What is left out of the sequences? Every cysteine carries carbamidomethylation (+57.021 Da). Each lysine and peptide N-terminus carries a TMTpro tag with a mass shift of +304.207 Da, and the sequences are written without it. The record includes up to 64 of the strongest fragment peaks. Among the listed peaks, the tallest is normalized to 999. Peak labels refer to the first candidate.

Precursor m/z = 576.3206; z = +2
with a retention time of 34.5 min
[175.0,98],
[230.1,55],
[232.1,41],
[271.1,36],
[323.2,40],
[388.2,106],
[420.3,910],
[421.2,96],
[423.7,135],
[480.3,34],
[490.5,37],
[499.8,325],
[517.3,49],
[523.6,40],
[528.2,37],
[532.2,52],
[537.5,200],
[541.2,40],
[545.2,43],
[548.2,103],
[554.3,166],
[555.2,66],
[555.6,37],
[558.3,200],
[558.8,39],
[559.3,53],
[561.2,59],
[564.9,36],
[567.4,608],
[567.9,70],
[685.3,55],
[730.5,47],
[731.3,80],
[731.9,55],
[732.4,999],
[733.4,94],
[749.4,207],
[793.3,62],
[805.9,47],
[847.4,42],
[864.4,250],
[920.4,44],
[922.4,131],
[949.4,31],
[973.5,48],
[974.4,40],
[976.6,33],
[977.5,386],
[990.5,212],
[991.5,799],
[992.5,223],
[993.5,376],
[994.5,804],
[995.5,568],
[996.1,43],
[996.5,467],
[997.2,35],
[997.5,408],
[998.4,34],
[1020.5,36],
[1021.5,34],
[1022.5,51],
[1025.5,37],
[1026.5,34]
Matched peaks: {"175.0": "y1 +R", "517.3": "y5", "732.4": "y7 +QS", "420.3": "b1 +D", "548.2": "b2 +Q", "793.3": "b5 +SGT", "864.4": "b6 +A", "977.5": "b7 +L", "271.1": "y2-NH3", "847.4": "b6-NH3", "567.4": "p-H2O++", "421.2": "b1 iso1", "733.4": "y7 iso1"}
Top hit: DQSGTALR
Confidence in the match: very high
Modified residues: only the fixed ones
Calculated monoisotopic mass: 1150.6267 Da
Matched intensity: 35%
Bonds covered: 6 of 7
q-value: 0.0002
Precursor neutral mass: 1150.627 Da
Residues the ladder does not order: G4-T5

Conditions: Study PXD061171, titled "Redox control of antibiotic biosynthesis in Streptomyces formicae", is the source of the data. The sample was prepared from Streptomyces formicae. The sample: material: whole-cell biomass; medium: SFM agar; time: 5 days growth. Protease: trypsin. Spectra from Orbitrap Eclipse, fragmentation method CID. Low-resolution MS/MS; allow 0.5 m/z on fragment masses.